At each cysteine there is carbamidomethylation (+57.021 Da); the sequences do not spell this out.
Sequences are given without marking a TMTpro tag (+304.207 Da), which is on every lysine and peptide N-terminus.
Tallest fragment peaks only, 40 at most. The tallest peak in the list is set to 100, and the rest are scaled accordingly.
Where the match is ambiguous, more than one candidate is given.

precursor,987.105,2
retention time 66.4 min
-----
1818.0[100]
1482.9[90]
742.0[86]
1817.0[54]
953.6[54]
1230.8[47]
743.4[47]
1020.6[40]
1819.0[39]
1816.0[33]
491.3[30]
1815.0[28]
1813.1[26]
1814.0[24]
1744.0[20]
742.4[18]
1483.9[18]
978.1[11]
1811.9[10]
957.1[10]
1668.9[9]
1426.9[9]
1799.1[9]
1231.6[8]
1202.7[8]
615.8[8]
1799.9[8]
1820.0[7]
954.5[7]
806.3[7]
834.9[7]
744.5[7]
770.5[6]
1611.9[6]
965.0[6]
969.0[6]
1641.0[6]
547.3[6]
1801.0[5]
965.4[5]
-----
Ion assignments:
| m/z | ion |
|---|---|
| 547.3 | y5 |
| 743.4 | y7 |
| 953.6 | y9 |
| 1482.9 | y11 |
| 742.0 | y11^2+ |
| 1611.9 | y12 |
| 806.3 | y12^2+ |
| 491.3 | b2 |
| 1020.6 | b4 |
| 1230.8 | b6 |
| 615.8 | b6^2+ |
| 1426.9 | b8 |
| 770.5 | b9^2+ |
| 1641.0 | b10 |
| 1799.1 | b12 |
| 1202.7 | a6 |
| 978.1 | prec-H2O^2+ |
| 744.5 | y7 isotope |
| 954.5 | y9 isotope |
| 1231.6 | b6 isotope |
| 1483.9 | y11 isotope |
| 1799.9 | b12 isotope |
Proposed peptide: GEPKPIPVLTSAR
Certainty: 0.99
Formula: C77[13C]14H155N19[15N]4O24
Share of listed intensity explained: 56%
Backbone bonds with an ion: 8 of 12
From protein: Amine oxidase (KY5_6313, A0A291QHY4)
Position in protein: 89-101
Neutral mass: 1972.195 Da

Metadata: The biological source of the sample is Streptomyces formicae. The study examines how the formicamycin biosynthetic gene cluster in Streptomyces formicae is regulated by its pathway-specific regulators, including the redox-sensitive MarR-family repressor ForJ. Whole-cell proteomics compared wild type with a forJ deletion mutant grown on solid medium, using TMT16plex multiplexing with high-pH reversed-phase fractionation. Recorded for this sample: material: whole-cell biomass; medium: SFM agar; time: 5 days growth. enzyme=trypsin. The instrument in this experiment was Orbitrap Eclipse; ions were fragmented by CID. Low-resolution MS/MS; allow 0.5 m/z on fragment masses.